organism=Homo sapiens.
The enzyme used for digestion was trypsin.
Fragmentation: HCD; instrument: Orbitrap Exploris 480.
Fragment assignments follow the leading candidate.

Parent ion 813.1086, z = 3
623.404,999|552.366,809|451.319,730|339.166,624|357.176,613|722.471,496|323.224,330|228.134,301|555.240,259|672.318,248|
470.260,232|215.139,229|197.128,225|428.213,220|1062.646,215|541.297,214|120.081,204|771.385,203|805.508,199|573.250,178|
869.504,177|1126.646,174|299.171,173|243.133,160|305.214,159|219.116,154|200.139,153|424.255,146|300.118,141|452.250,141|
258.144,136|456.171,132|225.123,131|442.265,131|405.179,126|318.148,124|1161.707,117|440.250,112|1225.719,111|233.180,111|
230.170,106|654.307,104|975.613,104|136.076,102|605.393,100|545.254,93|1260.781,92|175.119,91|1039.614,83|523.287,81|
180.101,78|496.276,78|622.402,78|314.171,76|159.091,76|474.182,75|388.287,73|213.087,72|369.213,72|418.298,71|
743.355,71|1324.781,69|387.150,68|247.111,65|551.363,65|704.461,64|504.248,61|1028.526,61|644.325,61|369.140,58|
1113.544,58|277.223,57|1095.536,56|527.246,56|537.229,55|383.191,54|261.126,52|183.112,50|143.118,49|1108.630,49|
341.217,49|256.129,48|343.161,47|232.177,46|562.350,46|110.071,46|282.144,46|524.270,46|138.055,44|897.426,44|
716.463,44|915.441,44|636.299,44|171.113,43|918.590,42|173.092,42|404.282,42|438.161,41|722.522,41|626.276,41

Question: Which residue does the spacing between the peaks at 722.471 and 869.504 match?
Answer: Observed difference: 147.033. Matching residue: methionine (M) with oxidation. Residue mass: 147.035.

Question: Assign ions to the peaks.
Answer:
m/z 451.32: y1 +K[+304.2071]
m/z 552.37: y2 +T
m/z 623.40: y3 +A
m/z 722.47: y4 +V
m/z 869.50: y5 +M[+15.9949]
m/z 1039.61: y7 +GL
m/z 1126.65: y8 +S
m/z 1225.72: y9 +V
m/z 1324.78: y10 +V
m/z 243.13: b2 +EI
m/z 357.18: b3 +N
m/z 470.26: b4 +L
m/z 541.30: b5 +A
m/z 1113.54: b11
m/z 605.39: y3-H2O
m/z 704.46: y4-H2O
m/z 805.51: y5-CH4SO
m/z 918.59: y6-CH4SO
m/z 975.61: y7-CH4SO
m/z 1062.65: y8-CH4SO
m/z 1108.63: y8-H2O
m/z 1161.71: y9-CH4SO
m/z 1260.78: y10-CH4SO
m/z 225.12: b2-H2O
m/z 339.17: b3-H2O
m/z 452.25: b4-H2O
m/z 523.29: b5-H2O
m/z 524.27: b5-NH3
m/z 1095.54: b11-H2O
m/z 215.14: a2
m/z 442.27: a4
m/z 143.12: int GL-CO
m/z 171.11: int GL
m/z 173.09: int AT
m/z 200.14: int IN-CO
m/z 213.09: int PD
m/z 219.12: int M[+15.9949]V-CO
m/z 228.13: int IN
m/z 247.11: int M[+15.9949]V
m/z 258.14: int SGL
m/z 261.13: int LM[+15.9949]
m/z 299.17: int NLA
m/z 300.12: int PDS
m/z 318.15: int GLM[+15.9949]
m/z 341.22: int INL
m/z 387.15: int PDSS
m/z 405.18: int SGLM[+15.9949]
m/z 474.18: int PDSSS
m/z 573.25: int PDSSSV
m/z 305.21: cleaved tag

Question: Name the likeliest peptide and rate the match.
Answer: EINLAPDSSSVVVSGLM[+15.9949]VATK[+304.2071] [99%]

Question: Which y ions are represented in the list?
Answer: y1, y2, y3, y4, y5, y7, y8, y9 and y10.

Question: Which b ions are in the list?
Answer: b2, b3, b4, b5 and b11.